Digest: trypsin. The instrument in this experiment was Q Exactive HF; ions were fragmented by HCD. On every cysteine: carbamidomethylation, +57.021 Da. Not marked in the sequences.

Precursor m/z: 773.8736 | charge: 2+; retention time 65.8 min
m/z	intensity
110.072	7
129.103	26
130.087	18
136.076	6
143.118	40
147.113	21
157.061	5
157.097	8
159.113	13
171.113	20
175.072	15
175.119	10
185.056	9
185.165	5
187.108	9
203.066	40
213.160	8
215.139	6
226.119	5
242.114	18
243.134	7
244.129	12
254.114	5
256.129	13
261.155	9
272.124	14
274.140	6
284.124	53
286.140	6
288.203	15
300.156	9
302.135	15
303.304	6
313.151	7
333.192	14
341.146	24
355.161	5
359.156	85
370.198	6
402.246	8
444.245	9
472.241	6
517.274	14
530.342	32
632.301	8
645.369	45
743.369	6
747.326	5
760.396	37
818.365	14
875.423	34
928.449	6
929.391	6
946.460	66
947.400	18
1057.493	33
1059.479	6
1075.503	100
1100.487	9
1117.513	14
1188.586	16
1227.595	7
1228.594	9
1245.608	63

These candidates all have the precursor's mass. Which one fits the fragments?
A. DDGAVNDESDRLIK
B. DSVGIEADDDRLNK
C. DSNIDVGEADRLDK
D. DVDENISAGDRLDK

The peptide is DSVGIEADDDRLNK (B). Matched b and y ions by option: 1 for A, 14 for B, 2 for C and 1 for D.

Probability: 99%
Marked peaks: 1075.503 [y9]; 359.156 [b4]; 946.460 [y8]; 1245.608 [y11]; 284.124 [b3-18]; 645.369 [y5]; 143.118 [internal GI-28]; 203.066 [b2]; 760.396 [y6]; 875.423 [y7]; 1057.493 [y9-18]; 530.342 [y4]; 129.103 [y1-18]; 341.146 [b4-18]; 147.113 [y1]; 171.113 [internal GI]; 130.087 [y1-17]; 1188.586 [y10]; 302.135 [b3]; 175.072 [a2]; 159.113 [internal SV-28]; 244.129 [y2-17]; 261.155 [y2]; 187.108 [internal SV]; 444.245 [a5]; 1228.594 [y11-18 iso1]; 185.056 [b2-18]; 300.156 [internal GIE]; 157.097 [internal VG]; 1227.595 [y11-18]; 243.134 [internal IE]; 928.449 [y8-18]; 743.369 [y6-17]; 274.140 [a3]; 215.139 [internal IE-28]; 472.241 [b5]